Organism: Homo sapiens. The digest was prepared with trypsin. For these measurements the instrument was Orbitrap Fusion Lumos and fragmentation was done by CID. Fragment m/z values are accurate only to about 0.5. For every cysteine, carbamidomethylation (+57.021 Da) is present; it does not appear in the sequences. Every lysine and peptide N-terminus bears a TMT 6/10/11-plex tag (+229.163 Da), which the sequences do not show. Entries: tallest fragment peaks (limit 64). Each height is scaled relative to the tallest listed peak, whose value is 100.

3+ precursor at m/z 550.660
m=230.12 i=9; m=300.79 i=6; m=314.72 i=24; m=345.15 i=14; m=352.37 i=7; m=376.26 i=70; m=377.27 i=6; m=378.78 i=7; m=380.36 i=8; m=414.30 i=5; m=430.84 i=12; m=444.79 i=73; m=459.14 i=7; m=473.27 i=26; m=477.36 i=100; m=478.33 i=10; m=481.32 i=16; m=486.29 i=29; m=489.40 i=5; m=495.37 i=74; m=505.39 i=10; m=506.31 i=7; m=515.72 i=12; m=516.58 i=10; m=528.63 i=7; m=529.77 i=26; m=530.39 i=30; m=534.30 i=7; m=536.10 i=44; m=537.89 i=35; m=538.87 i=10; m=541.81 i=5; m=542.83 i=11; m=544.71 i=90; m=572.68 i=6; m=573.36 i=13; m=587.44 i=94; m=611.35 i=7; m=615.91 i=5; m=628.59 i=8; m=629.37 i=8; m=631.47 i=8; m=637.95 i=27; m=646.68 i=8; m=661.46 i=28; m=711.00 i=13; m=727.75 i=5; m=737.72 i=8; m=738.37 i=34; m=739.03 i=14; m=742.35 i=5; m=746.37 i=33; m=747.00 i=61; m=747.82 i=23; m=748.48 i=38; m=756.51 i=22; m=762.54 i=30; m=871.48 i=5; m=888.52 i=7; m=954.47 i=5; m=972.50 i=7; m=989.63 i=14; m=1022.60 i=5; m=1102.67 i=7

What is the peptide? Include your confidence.
RLEMETLATK (confidence 99%)

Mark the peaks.
b3 2+ at 314.72; y1 at 376.26; y1 isotope at 377.27; b4 2+ at 380.36; b5 2+ at 444.79; y2 at 477.36; y2 isotope at 478.33; b2-H2O at 481.32; b6-H2O 2+ at 486.29; b6 2+ at 495.37; y3-H2O at 530.39; b7-H2O 2+ at 542.83; precursor-H2O 3+ at 544.71; b8 2+ at 587.44; b3-NH3 at 611.35; b9 2+ at 637.95; y4 at 661.46; b4-NH3 at 742.35; y5 at 762.54; b5-NH3 at 871.48; b5 at 888.52; b6-NH3 at 972.50; b6 at 989.63; y7 at 1022.60; b7 at 1102.67

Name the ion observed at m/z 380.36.
m/z 380.36 is assigned as b4 2+, that is, the first 4 residues (RLEM), charge 2+.

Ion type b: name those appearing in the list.
b3, b4, b5, b6, b7, b8 and b9.

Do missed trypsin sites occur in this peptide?
The sequence shows 1: after R1.

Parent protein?
Kinesin-like protein KIF14 (KIF14, Q15058), residues 1028 to 1037.